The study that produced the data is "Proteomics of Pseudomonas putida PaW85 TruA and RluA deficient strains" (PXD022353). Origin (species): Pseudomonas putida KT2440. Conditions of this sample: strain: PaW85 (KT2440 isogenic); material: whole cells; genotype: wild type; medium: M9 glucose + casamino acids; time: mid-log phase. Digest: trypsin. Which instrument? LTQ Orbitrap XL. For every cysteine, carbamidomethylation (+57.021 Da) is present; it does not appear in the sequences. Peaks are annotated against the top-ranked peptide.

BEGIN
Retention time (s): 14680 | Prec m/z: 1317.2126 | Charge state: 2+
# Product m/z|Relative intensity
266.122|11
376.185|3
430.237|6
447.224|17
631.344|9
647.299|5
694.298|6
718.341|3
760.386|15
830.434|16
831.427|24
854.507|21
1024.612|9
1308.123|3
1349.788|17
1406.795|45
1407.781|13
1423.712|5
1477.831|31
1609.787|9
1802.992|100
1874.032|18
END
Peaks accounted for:
| m/z | ion |
|---|---|
| 430.237 | y4 |
| 854.507 | y8 |
| 1024.612 | y10 |
| 1406.795 | y14 |
| 1477.831 | y15 |
| 1802.992 | y18 |
| 1874.032 | y19 |
| 376.185 | b3 |
| 447.224 | b4 |
| 631.344 | b6 |
| 760.386 | b7 |
| 831.427 | b8 |
Peptide matches:
1) DFIALAEAPEVAGPEVGLPLTLSAPR	0.90
Calculated monoisotopic mass: 2632.4112 Da | Mass error: -0.2 ppm | Explained intensity: 77% | Protein match: Paraquat-inducible protein B (PP_0599, Q88Q96) | Residues: 617-642 | Organism: Pseudomonas putida | Stretches of unproven order: D1-I3, L5-A6, P9-V11, G13-V16, G17-L18, P19-L22, S23-R26